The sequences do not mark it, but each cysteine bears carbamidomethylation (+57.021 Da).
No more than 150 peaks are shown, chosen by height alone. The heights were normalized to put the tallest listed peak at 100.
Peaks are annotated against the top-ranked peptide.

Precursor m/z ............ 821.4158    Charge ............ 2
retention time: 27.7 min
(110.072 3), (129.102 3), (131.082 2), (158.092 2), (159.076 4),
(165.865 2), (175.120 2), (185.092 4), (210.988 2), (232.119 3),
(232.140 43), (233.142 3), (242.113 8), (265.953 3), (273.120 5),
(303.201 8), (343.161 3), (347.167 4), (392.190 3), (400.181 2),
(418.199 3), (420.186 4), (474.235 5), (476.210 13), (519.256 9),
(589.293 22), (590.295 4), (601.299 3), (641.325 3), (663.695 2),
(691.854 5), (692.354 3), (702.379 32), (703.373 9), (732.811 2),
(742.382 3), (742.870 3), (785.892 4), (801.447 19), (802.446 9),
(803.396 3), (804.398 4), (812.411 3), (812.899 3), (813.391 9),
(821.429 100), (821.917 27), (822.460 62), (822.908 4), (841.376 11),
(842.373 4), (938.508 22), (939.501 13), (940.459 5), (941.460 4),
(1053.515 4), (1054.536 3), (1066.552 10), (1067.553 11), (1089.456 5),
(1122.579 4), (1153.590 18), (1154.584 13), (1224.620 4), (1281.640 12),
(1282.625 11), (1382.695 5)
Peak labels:
ion	m/z
y1+	175.12
y2+	232.14
y3+	347.17
y4+	476.21
y5+	589.29
y6+	702.38
y7+	801.45
y8+	938.51
y9+	1066.55
y10+	1153.59
y11+	1224.62
y12+	1281.64
y12++	641.33
y13+	1382.70
y13++	691.85
y14++	742.38
y15++	785.89
b2+	159.08
b5+	418.20
b9+	841.38
b10+	940.46
b11+	1053.52
y1-NH3+	158.09
b3-H2O+	242.11
b4-H2O+	343.16
b5-H2O+	400.18
a2+	131.08
precursor-H2O++	812.41
precursor-NH3++	812.90
imm. H	110.07
y2+ 13C	233.14
y5+ 13C	590.30
y13++ 13C	692.35
y7+ 13C	802.45
b9+ 13C	842.37
b10+ 13C	941.46
y9+ 13C	1067.55
y10+ 13C	1154.58
Hits:
  ASTTGASQHVIIEDGR (secure, 99%)
Modified residues: none; Chemical formula: C67H112N22O26; Calculated monoisotopic mass: 1640.8118 Da; Error: +3.2 ppm; Explained intensity: 51%; Bond coverage: 15 of 15; Observed mass: 1640.817 Da

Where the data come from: The sample analysed here came from Bacillus amyloliquefaciens. Protease: trypsin. The instrument used was Q Exactive.